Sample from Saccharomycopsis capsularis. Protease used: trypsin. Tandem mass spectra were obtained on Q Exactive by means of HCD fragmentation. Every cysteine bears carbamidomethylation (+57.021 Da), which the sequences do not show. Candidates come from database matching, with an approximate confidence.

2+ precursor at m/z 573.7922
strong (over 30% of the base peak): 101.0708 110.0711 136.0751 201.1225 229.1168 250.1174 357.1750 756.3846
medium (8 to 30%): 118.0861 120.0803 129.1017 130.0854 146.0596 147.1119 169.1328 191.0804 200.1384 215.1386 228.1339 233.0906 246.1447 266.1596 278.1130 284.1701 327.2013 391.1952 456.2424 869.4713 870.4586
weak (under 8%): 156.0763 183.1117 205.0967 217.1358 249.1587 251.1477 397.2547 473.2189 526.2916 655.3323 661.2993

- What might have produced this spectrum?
  NYITEELHK, probability 99%

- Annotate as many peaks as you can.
  110.0711 immonium H, 129.1017 y1-18, 130.0854 y1-17, 136.0751 immonium Y, 147.1119 y1, 215.1386 int(IT), 250.1174 a2, 251.1477 int(LH), 266.1596 y2-18, 278.1130 b2, 284.1701 y2, 391.1952 b3, 397.2547 y3, 473.2189 int(ITEE), 526.2916 y4, 655.3323 y5, 756.3846 y6, 869.4713 y7

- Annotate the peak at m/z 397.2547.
  The peak at m/z 397.2547 comes from y3, that is, the last 3 residues (LHK), charge 1+.

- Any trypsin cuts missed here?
  Zero missed sites.